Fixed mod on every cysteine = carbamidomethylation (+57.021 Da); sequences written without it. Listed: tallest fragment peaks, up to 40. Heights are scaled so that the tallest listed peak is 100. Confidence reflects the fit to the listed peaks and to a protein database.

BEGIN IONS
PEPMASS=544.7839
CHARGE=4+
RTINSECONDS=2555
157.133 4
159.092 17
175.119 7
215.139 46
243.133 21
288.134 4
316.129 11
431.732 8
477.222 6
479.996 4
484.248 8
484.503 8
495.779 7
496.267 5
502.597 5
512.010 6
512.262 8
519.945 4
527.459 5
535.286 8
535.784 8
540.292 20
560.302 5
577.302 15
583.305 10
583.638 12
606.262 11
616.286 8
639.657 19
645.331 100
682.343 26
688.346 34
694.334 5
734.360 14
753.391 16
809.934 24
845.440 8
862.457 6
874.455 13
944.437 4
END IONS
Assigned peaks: y1 = 175.119, y4 = 477.222, y5 = 606.262, y6 = 734.360, y7 = 862.457, y7²⁺ = 431.732, y8²⁺ = 495.779, y9²⁺ = 560.302, y12²⁺ = 753.391, y12³⁺ = 502.597, y13²⁺ = 809.934, y13³⁺ = 540.292, y14²⁺ = 874.455, y14³⁺ = 583.305, y15³⁺ = 645.331, y15⁴⁺ = 484.248, y16³⁺ = 688.346, b2 = 243.133, a2 = 215.139, int EW-CO = 288.134, int EW = 316.129, Imm-W = 159.092, y15⁴⁺ iso1 = 484.503, y14³⁺ iso1 = 583.638
Ranked matches:
1. LEWELKEEEKKKECAAR (99%)
Elemental formula: C94H154N26O31S
Precursor error: +3.3 ppm
Share of listed intensity explained: 75%
Cleavages seen: 12 of 16
Organism: Homo sapiens
Neutral mass: 2175.106 Da
Order not shown by the fragments: K6-E8, C14-A16

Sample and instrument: The sample was taken from Homo sapiens. The sample: strain: HEK293T; material: cells. The digestion used trypsin. Precursor fragmentation: HCD.